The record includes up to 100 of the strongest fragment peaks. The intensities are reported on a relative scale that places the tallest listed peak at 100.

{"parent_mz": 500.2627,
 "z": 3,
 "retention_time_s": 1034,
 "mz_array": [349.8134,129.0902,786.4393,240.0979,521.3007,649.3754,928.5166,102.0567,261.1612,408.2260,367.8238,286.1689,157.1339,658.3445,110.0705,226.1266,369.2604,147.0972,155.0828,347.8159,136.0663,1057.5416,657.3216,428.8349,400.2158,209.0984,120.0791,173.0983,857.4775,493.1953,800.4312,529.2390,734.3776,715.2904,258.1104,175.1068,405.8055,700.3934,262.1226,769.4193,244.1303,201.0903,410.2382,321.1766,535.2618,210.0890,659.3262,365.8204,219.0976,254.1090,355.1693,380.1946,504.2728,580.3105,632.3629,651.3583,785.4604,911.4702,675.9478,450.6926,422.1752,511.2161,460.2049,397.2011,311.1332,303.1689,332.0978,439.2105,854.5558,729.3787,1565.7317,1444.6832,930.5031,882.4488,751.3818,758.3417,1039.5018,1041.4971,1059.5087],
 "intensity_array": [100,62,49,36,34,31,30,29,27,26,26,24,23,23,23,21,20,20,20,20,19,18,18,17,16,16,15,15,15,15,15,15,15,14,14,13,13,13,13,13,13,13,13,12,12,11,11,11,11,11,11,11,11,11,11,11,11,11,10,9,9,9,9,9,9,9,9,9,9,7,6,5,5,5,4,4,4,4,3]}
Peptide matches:
#1 LAEQEAAHQAFRK, probability 99%
Molecular formula: C65H103N21O20 | Matched intensity: 21% | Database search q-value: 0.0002 | Source protein: Ribonuclease 3 (rnc, Q8NNV6) | Residues: 229-241 | Species: Corynebacterium glutamicum
Interpreted peaks: 110.0705 is immonium H, 120.0791 is immonium F, 157.1339 is a2, 261.1612 is y4 2+, 632.3629 is y5-NH3, 649.3754 is y5, 769.4193 is y6-NH3, 786.4393 is y6, 857.4775 is y7, 911.4702 is y8-NH3, 928.5166 is y8, 1057.5416 is y9

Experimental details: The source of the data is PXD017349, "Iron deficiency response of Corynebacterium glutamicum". Species: Corynebacterium glutamicum ATCC 13032. Conditions of this sample: strain: ATCC 13032; genotype: wild type; material: cells; medium: glucose minimal medium; time: late exponential phase; treatment: regular iron; dose: 36 µM iron. Proteins were proteolysed with trypsin. The instrument used was TripleTOF 6600.